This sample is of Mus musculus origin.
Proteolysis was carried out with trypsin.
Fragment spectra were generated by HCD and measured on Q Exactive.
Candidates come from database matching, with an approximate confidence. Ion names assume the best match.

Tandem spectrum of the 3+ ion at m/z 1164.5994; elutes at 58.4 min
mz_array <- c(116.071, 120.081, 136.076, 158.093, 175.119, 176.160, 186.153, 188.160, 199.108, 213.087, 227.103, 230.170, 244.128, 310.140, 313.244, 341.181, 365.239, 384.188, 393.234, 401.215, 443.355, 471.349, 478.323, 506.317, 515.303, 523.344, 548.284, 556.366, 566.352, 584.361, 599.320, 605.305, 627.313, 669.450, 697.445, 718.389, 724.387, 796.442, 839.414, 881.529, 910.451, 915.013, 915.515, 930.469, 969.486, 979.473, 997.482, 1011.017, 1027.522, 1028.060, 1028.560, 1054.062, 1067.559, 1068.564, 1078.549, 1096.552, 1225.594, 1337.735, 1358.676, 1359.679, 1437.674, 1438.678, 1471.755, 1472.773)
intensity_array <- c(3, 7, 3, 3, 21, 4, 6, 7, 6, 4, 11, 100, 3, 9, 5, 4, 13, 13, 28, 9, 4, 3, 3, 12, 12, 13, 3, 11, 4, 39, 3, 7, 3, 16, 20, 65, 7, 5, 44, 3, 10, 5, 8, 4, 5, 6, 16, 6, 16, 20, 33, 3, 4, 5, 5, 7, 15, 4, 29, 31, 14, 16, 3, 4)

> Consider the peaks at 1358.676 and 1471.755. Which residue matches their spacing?
Difference 113.079, in line with leucine or isoleucine (L/I) (residue mass 113.084).

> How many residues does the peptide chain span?
A total of 26 residues.

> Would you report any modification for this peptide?
Yes. Present: a TMT 6/10/11-plex tag on the N-terminus, dioxidation on W3 and a TMT 6/10/11-plex tag on K13.

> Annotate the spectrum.
120.081 -> imm. F | 136.076 -> imm. Y | 158.093 -> y1-17 | 175.119 -> y1 | 199.108 -> int EP-28 | 213.087 -> int PD | 227.103 -> int EP | 230.170 -> whole tag | 310.140 -> int PDP | 365.239 -> a1 | 384.188 -> y3-17 | 393.234 -> b1 | 401.215 -> y3 | 443.355 -> int K(tmt)I-28 | 471.349 -> int K(tmt)I | 478.323 -> a2 | 506.317 -> b2 | 548.284 -> y4 | 566.352 -> int PEK(tmt)-18 | 584.361 -> int PEK(tmt) | 605.305 -> y5 | 627.313 -> int PPDLGF | 697.445 -> int PEK(tmt)I | 718.389 -> y6 | 724.387 -> b3 | 796.442 -> int PDPEK(tmt) | 839.414 -> b4 | 881.529 -> int PEK(tmt)IPS | 910.451 -> b5 | 915.013 -> y14^2 | 915.515 -> y14^2+i | 930.469 -> y8 | 969.486 -> a6 | 979.473 -> b6-18 | 997.482 -> b6 | 1011.017 -> b13^2 | 1027.522 -> y9 | 1028.060 -> y16^2 | 1028.560 -> y16^2+i | 1067.559 -> b14^2 | 1068.564 -> a7 | 1078.549 -> b7-18 | 1096.552 -> b7 | 1225.594 -> b8 | 1358.676 -> y12 | 1359.679 -> y12+i | 1437.674 -> b10 | 1438.678 -> b10+i | 1471.755 -> y13

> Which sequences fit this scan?
(tmt)-YLW(diox)DASVEPDPEK(tmt)IPSFPPDLGFPER (0.90)

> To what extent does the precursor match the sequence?
theoretical_mz=1164.5974; error=+1.8 ppm.

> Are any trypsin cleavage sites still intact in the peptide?
1: after K13.

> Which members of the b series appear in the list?
b1, b2, b3, b4, b5, b6, b7, b8, b10, b13 and b14.